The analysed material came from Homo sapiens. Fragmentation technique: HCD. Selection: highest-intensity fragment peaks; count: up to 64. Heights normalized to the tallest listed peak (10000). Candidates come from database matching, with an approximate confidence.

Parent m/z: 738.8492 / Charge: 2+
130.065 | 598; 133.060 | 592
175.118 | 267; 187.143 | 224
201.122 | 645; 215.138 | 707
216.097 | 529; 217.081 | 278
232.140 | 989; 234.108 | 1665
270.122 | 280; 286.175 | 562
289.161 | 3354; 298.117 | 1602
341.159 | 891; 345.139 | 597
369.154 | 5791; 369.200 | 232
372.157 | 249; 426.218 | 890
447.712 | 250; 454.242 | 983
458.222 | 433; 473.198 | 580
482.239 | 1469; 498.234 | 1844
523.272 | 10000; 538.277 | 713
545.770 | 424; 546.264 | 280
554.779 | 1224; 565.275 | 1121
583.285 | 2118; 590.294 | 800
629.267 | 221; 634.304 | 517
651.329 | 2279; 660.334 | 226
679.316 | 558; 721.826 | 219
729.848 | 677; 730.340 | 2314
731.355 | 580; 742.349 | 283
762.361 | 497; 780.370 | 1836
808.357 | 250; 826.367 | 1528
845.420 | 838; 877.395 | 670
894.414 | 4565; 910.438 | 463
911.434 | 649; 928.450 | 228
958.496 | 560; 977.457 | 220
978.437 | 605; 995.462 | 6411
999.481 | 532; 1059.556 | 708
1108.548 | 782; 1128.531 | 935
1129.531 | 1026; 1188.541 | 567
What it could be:
- [Gln->pyro-Glu]-QWALTNEQPHGGR: 0.99
Formula: C64H93N21O20
Calculated monoisotopic mass: 1475.6906 Da
Intensity explained: 83%
Protein: UNC5C-like protein (UNC5CL, Q8IV45)
Residues: 278-290
Protein's organism: Homo sapiens
Observed mass: 1475.684 Da
Peak identities: y1+ (175.118); int. LT-CO (187.143); int. LT (215.138); int. TN (216.097); y2+ (232.140); a2+ (270.122); int. ALT (286.175); y3+ (289.161); b2+ (298.117); a3+ (341.159); int. TNE (345.139); b3+ (369.154); y4+ (426.218); y8++ (447.712); a4+ (454.242); int. LTNE (458.222); int. TNEQ (473.198); b4+ (482.239); y9++ (498.234); y5+ (523.272); y10-H2O++ (545.770); y10-NH3++ (546.264); y10++ (554.779); b5-H2O+ (565.275); b5+ (583.285); y11++ (590.294); y6-NH3+ (634.304); y6+ (651.329); b6-H2O+ (679.316); p-H2O++ (729.848); p-NH3++ (730.340); y7-H2O+ (762.361); y7+ (780.370); b7-H2O+ (808.357); b7+ (826.367); y8-NH3+ (877.395); y8+ (894.414); y9-H2O+ (977.457); y9-NH3+ (978.437); y9+ (995.462); y10+ (1108.548); b10+ (1188.541)